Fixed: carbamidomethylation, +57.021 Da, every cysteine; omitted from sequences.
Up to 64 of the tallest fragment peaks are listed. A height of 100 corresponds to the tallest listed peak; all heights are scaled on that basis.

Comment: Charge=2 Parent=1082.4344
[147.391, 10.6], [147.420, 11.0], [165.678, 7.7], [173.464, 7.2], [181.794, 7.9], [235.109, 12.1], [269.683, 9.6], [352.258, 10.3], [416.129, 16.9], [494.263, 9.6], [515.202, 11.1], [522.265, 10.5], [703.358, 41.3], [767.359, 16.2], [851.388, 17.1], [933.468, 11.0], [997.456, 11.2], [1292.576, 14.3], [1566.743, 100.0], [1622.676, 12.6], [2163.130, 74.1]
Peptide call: DFTNSQDDEDMVNMSLM(+15.99)R
Est. probability: 0.50
Alternatives: DFTNSQDDEDMVNM(+15.99)SLMR 0.10
Measured neutral mass: 2162.854 Da
Identified fragments (top candidate): y6-CH4SO (703.36) | y6 (767.36) | y14-CH4SO (1622.68) | a2 (235.11) | y8 (997.46) | y8-CH4SO (933.47) | y4 (522.27)

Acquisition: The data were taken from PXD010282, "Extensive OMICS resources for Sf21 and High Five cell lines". The study covers Spodoptera frugiperda and Trichoplusia ni. Sample conditions: strain: High Five; material: cells; extract: tryptic peptides, high pH reversed-phase prefractionated; method: MaxQuant Andromeda peak list, HCD FTMS. The proteins underwent trypsin digestion. The peak lists were processed by MaxQuant, which moves fragments of known charge to their 1+ m/z.